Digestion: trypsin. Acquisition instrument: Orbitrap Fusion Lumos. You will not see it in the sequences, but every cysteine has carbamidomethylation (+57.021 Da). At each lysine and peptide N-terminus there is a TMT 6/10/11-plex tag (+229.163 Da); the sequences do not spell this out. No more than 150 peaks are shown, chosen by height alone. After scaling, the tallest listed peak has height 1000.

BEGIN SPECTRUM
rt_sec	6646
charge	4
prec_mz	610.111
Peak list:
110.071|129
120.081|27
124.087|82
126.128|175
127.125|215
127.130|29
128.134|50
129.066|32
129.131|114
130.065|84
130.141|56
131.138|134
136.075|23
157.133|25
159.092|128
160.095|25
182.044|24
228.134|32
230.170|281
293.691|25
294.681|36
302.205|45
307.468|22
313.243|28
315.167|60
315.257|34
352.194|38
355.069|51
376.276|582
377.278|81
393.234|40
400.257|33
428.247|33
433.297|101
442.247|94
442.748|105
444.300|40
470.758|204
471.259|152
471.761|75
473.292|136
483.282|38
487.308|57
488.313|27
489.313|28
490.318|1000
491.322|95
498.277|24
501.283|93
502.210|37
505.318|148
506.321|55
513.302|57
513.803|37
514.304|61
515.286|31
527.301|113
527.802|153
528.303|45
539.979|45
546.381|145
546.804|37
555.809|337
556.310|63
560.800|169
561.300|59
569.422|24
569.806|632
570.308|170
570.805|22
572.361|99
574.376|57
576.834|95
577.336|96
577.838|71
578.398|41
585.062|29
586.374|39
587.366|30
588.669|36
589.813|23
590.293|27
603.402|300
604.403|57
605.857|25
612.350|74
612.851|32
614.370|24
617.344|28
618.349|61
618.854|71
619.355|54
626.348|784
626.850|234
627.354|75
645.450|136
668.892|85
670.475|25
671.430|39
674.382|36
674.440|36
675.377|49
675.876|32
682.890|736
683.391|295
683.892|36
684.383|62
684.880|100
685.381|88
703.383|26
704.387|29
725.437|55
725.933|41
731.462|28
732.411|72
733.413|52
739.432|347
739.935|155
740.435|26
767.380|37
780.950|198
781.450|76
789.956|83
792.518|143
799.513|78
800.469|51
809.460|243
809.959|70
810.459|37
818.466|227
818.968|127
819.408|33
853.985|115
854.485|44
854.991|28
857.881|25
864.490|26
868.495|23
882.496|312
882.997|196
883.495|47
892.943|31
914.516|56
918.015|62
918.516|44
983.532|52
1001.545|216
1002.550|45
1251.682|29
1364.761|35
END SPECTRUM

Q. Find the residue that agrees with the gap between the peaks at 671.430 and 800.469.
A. Delta = 129.039; match: glutamate (E) (residue mass 129.043).

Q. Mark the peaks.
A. 376.276 y1 +K, 490.318 y2 +N, 603.402 y3 +L, 302.205 y3++, 674.440 y4 +A, 731.462 y5 +G, 444.300 b2 +TI, 572.361 b3 +Q, 671.430 b4 +V, 800.469 b5 +E, 914.516 b6 +N, 1001.545 b7 +S, 569.806 b8++ +H, 1251.682 b9 +L, 626.348 b9++, 1364.761 b10 +I, 682.890 b10++, 739.432 b11++ +L, 789.956 b12++ +T, 818.466 b13++ +G, 853.985 b14++ +A, 882.496 b15++ +G, 918.015 b16++ +A, 473.292 y2-NH3, 586.374 y3-NH3, 293.691 y3-NH3++, 983.532 b7-H2O, 560.800 b8-H2O++, 617.344 b9-H2O++, 674.382 b10-NH3++, 780.950 b12-H2O++, 809.460 b13-H2O++, 605.857 precursor-NH3++++, 129.066 internal-GA, 228.134 internal-QV, 110.071 immonium H, 230.170 whole tag, 126.128 tag reporter, 127.125 tag reporter, 127.130 tag reporter, 128.134 tag reporter, 129.131 tag reporter, 130.141 tag reporter, 131.138 tag reporter, 377.278 y1 isotope, 491.322 y2 isotope, 561.300 b8-H2O++ isotope, 570.308 b8++ isotope, 570.805 b8++ 2nd isotope, 604.403 y3 isotope, 626.850 b9++ isotope, 627.354 b9++ 2nd isotope, 683.391 b10++ isotope, 683.892 b10++ 2nd isotope, 739.935 b11++ isotope, 740.435 b11++ 2nd isotope, 781.450 b12-H2O++ isotope, 809.959 b13-H2O++ isotope, 810.459 b13-H2O++ 2nd isotope, 818.968 b13++ isotope, 854.485 b14++ isotope, 854.991 b14++ 2nd isotope, 882.997 b15++ isotope, 883.495 b15++ 2nd isotope, 918.516 b16++ isotope, 1002.550 b7 isotope

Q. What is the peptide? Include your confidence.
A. TIQVENSHLILTGAGALNK, 99%

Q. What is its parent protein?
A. Acetyl-CoA carboxylase 1 (ACACA, A0ABI8ACI9), residues 1877 to 1895.

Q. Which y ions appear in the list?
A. y1, y2, y3, y4 and y5.

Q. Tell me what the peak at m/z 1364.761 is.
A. m/z 1364.761: b10, the first 10 residues (TIQVENSHLI), charge 1+.

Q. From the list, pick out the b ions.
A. b2, b3, b4, b5, b6, b7, b8, b9, b10, b11, b12, b13, b14, b15 and b16.